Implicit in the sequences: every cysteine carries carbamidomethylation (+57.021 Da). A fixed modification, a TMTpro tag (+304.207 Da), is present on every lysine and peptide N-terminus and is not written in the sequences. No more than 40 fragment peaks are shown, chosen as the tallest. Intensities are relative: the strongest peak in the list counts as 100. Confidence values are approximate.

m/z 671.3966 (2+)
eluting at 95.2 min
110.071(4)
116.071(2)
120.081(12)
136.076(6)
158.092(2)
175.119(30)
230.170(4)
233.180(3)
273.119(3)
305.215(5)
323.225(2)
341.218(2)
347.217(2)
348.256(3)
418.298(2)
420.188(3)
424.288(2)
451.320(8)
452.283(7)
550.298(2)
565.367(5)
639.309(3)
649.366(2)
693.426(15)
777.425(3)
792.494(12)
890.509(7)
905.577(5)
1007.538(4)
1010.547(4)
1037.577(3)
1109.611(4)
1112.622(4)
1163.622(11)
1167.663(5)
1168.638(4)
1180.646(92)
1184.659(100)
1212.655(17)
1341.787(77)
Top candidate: FLQVLFDR
Conf.: near certain
Chemical formula: C58[13C]7H101N13[15N]2O15; Precursor mass error: +0.7 ppm; Matched intensity: 41%; Bond coverage: 6 of 7; Protein match: FHF complex subunit HOOK interacting protein 2B (Fhip2b, B5DEJ2); Species: Rattus norvegicus; Neutral mass: 1340.779 Da; Order not shown by the fragments: F6-D7
Interpreted peaks: {"parent": 1341.787, "y1": 175.119, "b3": 693.426, "b4": 792.494, "immonium F": 120.081, "b1": 452.283, "y7": 890.509, "b2": 565.367, "b7": 1167.663, "b5": 905.577, "tag ion": 305.215, "y6": 777.425, "y2-NH3": 273.119, "y3-NH3": 420.188, "int. LQV": 341.218, "y1-NH3": 158.092, "y4": 550.298, "a1": 424.288, "y5": 649.366}

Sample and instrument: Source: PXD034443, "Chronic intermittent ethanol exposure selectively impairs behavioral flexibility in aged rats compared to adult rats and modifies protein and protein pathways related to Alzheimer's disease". In terms of species, the sample is from Rattus norvegicus. The sample: material: hippocampus; time: aged (70 weeks old at start); tmt mix: ethanol gavage and water gavage rats; fraction: 24. Protease used: trypsin. Run on Q Exactive HF.